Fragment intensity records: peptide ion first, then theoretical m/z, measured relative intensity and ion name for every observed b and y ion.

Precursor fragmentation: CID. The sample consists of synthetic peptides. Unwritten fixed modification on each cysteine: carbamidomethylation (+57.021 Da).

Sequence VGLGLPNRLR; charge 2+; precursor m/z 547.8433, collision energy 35
157.097 (3) b2, 175.119 (34) y1, 270.181 (7) b3, 288.203 (17) y2, 327.203 (27) b4
328.204 (43) y5^2, 384.746 (20) y6^2, 404.245 (3) b8^2, 413.256 (44) y7^2, 440.287 (21) b5
444.304 (5) y3, 460.787 (3) b9^2, 469.798 (39) y8^2, 498.309 (47) y9^2, 537.340 (5) b6
558.347 (4) y4, 651.382 (3) b7, 655.400 (100) y5, 768.484 (4) y6, 807.484 (39) b8
825.505 (15) y7, 920.568 (71) b9, 938.589 (28) y8, 995.611 (2) y9

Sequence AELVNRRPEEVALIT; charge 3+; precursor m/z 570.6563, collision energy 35
201.087 (1) b2, 233.150 (2) y2, 314.171 (1) b3, 342.195 (1) b6^2, 346.234 (1) y3
413.239 (1) b4, 417.271 (1) y4, 420.246 (1) b7^2, 514.293 (1) y9^2, 516.339 (1) y5
527.282 (1) b5, 533.294 (1) b9^2, 592.343 (1) y10^2, 597.815 (1) b10^2, 647.349 (2) b11^2
649.365 (1) y11^2, 682.868 (11) b12^2, 683.383 (11) b6, 698.899 (1) y12^2, 739.410 (49) b13^2
755.441 (1) y13^2, 774.424 (1) y7, 795.952 (100) b14^2, 839.485 (1) b7, 871.477 (1) y8
936.537 (1) b8, 1027.578 (1) y9, 1065.580 (1) b9

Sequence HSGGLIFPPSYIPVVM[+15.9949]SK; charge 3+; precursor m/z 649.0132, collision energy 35
191.094 (1) y3^2, 225.098 (1) b2, 234.145 (2) y2, 240.628 (1) y4^2, 282.120 (2) b3
283.158 (1) b6^2, 290.162 (1) y5^2, 338.689 (16) y6^2, 339.141 (6) b4, 356.692 (2) b7^2
381.180 (1) y3, 395.231 (3) y7^2, 405.219 (7) b8^2, 452.225 (2) b5, 453.745 (2) b9^2
476.762 (2) y8^2, 480.249 (3) y4, 497.261 (4) b10^2, 520.278 (2) y9^2, 565.309 (22) b6
568.805 (2) y10^2, 578.793 (27) b11^2, 579.317 (27) y5, 617.331 (95) y11^2, 635.335 (100) b12^2
676.370 (60) y6, 712.378 (69) b7, 747.407 (1) y13^2, 782.930 (2) b15^2, 789.454 (10) y7
803.949 (1) y14^2, 809.430 (1) b8, 832.460 (1) y15^2, 899.963 (3) b17^2, 906.483 (2) b9
952.517 (7) y8, 993.515 (1) b10, 1039.549 (1) y9, 1136.602 (6) y10, 1156.579 (4) b11
1233.655 (1) y11, 1269.663 (6) b12, 1606.891 (1) y14

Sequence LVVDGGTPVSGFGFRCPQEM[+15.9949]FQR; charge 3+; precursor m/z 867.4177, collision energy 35
299.144 (1) y4^2, 303.178 (1) y2, 312.228 (4) b3, 427.255 (5) b4, 427.695 (5) y6^2
450.246 (1) y3, 476.221 (2) y7^2, 484.277 (2) b5, 541.298 (4) b6, 556.237 (2) y8^2
597.281 (3) y4, 634.287 (3) y9^2, 642.346 (12) b7, 707.821 (3) y10^2, 726.324 (2) y5
736.332 (14) y11^2, 739.398 (8) b8, 745.394 (5) b15^2, 825.409 (6) b16^2, 873.935 (1) b17^2
881.893 (11) y14^2, 925.499 (1) b10, 931.427 (3) y15^2, 937.965 (1) b18^2, 982.520 (5) b11
1002.486 (2) b19^2, 1030.477 (19) y17^2, 1058.988 (13) y18^2, 1076.004 (1) b20^2, 1087.499 (44) y19^2
1111.466 (4) y8, 1129.589 (1) b12, 1145.012 (94) y20^2, 1149.538 (1) b21^2, 1186.610 (12) b13
1194.547 (100) y21^2, 1244.081 (1) y22^2, 1267.567 (1) y9, 1333.679 (2) b14, 1471.657 (1) y11
1489.780 (1) b15, 1675.747 (1) y13, 1958.900 (1) y16

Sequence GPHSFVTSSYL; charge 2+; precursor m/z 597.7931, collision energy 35
292.140 (1) b3, 295.165 (19) y2, 363.682 (1) b7^2, 379.172 (1) b4, 382.197 (4) y3
407.198 (1) b8^2, 450.714 (6) b9^2, 469.229 (8) y4, 526.241 (4) b5, 532.246 (100) b10^2
570.277 (28) y5, 625.309 (24) b6, 669.345 (4) y6, 726.357 (17) b7, 813.389 (12) b8
816.414 (1) y7, 900.421 (36) b9, 903.446 (1) y8, 1040.505 (1) y9, 1063.484 (12) b10

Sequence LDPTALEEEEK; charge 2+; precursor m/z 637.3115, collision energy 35
229.118 (1) b2, 276.155 (1) y2, 326.171 (1) b3, 405.198 (1) y3, 424.206 (1) y7^2
427.219 (1) b4, 474.730 (1) y8^2, 498.256 (3) b5, 523.256 (100) y9^2, 534.241 (1) y4
580.770 (2) y10^2, 611.340 (3) b6, 663.283 (3) y5, 740.383 (1) b7, 776.367 (5) y6
847.404 (3) y7, 869.425 (1) b8, 948.452 (1) y8, 998.468 (1) b9, 1045.505 (10) y9
1127.510 (1) b10, 1160.532 (1) y10

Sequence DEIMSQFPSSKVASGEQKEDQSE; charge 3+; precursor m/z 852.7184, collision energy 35
245.077 (4) b2, 358.161 (13) b3, 363.151 (5) y3, 368.161 (2) y6^2, 432.191 (1) y7^2
478.178 (3) y4, 489.201 (7) b4, 525.223 (2) y9^2, 568.739 (5) y10^2, 576.233 (5) b5
604.257 (5) y11^2, 607.221 (6) y5, 675.324 (12) b12^2, 704.292 (12) b6, 710.842 (18) b13^2
735.316 (22) y6, 754.359 (23) b14^2, 761.355 (9) y14^2, 782.869 (21) b15^2, 851.360 (1) b7
863.374 (8) y7, 911.420 (20) b17^2, 926.932 (48) y17^2, 948.413 (4) b8, 975.467 (30) b18^2
990.961 (11) y18^2, 992.417 (12) y8, 1034.477 (80) y19^2, 1035.445 (20) b9, 1039.989 (16) b19^2
1049.438 (29) y9, 1097.502 (31) b20^2, 1099.997 (90) y20^2, 1122.477 (7) b10, 1136.470 (37) y10
1156.539 (23) y21^2, 1161.531 (100) b21^2, 1205.047 (41) b22^2, 1207.507 (19) y11, 1250.572 (3) b11
1306.576 (7) y12, 1349.641 (4) b12, 1420.678 (7) b13, 1434.671 (1) y13, 1507.710 (2) b14
1521.703 (1) y14, 1564.731 (1) b15, 1608.735 (1) y15, 1693.774 (1) b16, 1705.787 (1) y16
1821.832 (1) b17

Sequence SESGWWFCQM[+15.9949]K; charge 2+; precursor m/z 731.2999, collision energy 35
217.082 (2) b2, 294.148 (5) y2, 304.114 (3) b3, 361.135 (2) b4, 365.157 (1) y5^2
422.207 (6) y3, 458.196 (2) y6^2, 547.215 (21) b5, 551.236 (8) y7^2, 579.747 (5) y8^2
582.237 (47) y4, 623.263 (84) y9^2, 733.294 (1) b6, 880.362 (11) b7, 915.385 (100) y6
1040.393 (6) b8, 1101.464 (10) y7, 1158.486 (14) y8, 1168.452 (3) b9, 1245.518 (10) y9
1315.487 (6) b10, 1374.561 (1) y10

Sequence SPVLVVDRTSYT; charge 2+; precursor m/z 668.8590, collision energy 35
283.129 (20) y2, 284.160 (21) b3, 370.161 (4) y3, 397.245 (33) b4, 421.206 (1) y7^2
433.758 (1) b8^2, 471.209 (9) y4, 484.282 (5) b9^2, 496.313 (54) b5, 527.282 (2) y9^2
527.798 (9) b10^2, 595.381 (54) b6, 609.330 (90) b11^2, 625.343 (7) y11^2, 627.310 (16) y5
710.408 (7) b7, 742.337 (49) y6, 841.405 (100) y7, 866.509 (30) b8, 940.473 (73) y8
967.557 (28) b9, 1053.557 (29) y9, 1054.589 (68) b10, 1152.626 (5) y10, 1217.652 (10) b11

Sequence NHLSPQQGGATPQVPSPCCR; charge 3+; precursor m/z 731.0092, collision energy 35
252.109 (1) b2, 296.620 (2) y4^2, 335.150 (1) y2, 339.172 (1) b6^2, 340.136 (1) y5^2
365.193 (2) b3, 388.663 (18) y6^2, 403.201 (1) b7^2, 431.712 (1) b8^2, 438.197 (3) y7^2
452.225 (5) b4, 460.223 (1) b9^2, 495.741 (8) b10^2, 502.226 (1) y8^2, 546.265 (18) b11^2
549.278 (1) b5, 550.752 (44) y9^2, 592.233 (8) y4, 601.276 (8) y10^2, 636.795 (2) y11^2
658.821 (9) b13^2, 665.306 (1) y12^2, 677.337 (3) b6, 679.265 (3) y5, 693.816 (3) y13^2
708.355 (100) b14^2, 776.318 (67) y6, 800.397 (6) b16^2, 805.395 (3) b7, 821.875 (1) y15^2
862.417 (2) b8, 870.401 (3) y16^2, 875.386 (5) y7, 913.917 (1) y17^2, 919.438 (1) b9
928.939 (1) b18^2, 970.459 (1) y18^2, 990.475 (6) b10, 1003.445 (3) y8, 1038.989 (1) y19^2
1091.523 (20) b11, 1100.498 (20) y9, 1201.545 (2) y10, 1272.582 (1) y11, 1316.634 (2) b13
1329.604 (1) y12, 1386.625 (1) y13, 1415.703 (5) b14

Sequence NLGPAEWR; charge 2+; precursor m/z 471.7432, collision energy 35
175.119 (1) y1, 228.134 (33) b2, 281.143 (1) y4^2, 285.156 (14) b3, 329.669 (4) y5^2
358.180 (7) y6^2, 361.198 (5) y2, 382.208 (1) b4, 414.722 (9) y7^2, 453.246 (1) b5
490.241 (2) y3, 561.278 (1) y4, 582.288 (2) b6, 658.331 (31) y5, 715.352 (100) y6
768.367 (1) b7, 828.436 (1) y7

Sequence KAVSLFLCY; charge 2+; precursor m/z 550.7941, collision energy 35
182.081 (25) y1, 200.139 (1) b2, 250.166 (1) b5^2, 299.208 (14) b3, 342.112 (84) y2
380.242 (8) b7^2, 386.240 (6) b4, 455.196 (32) y3, 460.257 (26) b8^2, 499.324 (88) b5
602.264 (67) y4, 646.392 (44) b6, 715.348 (7) y5, 759.476 (100) b7, 802.380 (22) y6
901.449 (4) y7, 919.507 (85) b8, 972.486 (1) y8

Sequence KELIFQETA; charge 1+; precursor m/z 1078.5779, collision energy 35
320.145 (1) y3, 371.229 (6) b3, 448.204 (2) y4, 484.313 (24) b4, 595.272 (11) y5
631.381 (51) b5, 708.356 (4) y6, 759.440 (45) b6, 821.440 (8) y7, 888.483 (100) b7
950.483 (4) y8, 989.530 (96) b8

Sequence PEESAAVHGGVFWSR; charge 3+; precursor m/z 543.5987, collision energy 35
175.119 (1) y1, 227.103 (18) b2, 262.151 (2) y2, 298.153 (3) y4^2, 356.145 (11) b3
404.709 (1) y7^2, 411.193 (14) b8^2, 439.704 (11) b9^2, 443.177 (2) b4, 448.230 (5) y3
468.215 (21) b10^2, 473.238 (39) y8^2, 514.214 (1) b5, 517.749 (11) b11^2, 522.772 (7) y9^2
558.291 (6) y10^2, 585.251 (7) b6, 593.809 (7) y11^2, 595.299 (15) y4, 637.325 (22) y12^2
684.320 (28) b7, 684.323 (28) b13^2, 694.367 (5) y5, 701.847 (100) y13^2, 727.839 (4) b14^2
751.389 (12) y6, 766.368 (46) y14^2, 808.410 (44) y7, 821.379 (1) b8, 878.400 (1) b9
935.422 (1) b10, 945.469 (12) y8, 1034.490 (1) b11, 1044.537 (1) y9, 1115.574 (1) y10
1181.559 (1) b12, 1273.644 (1) y12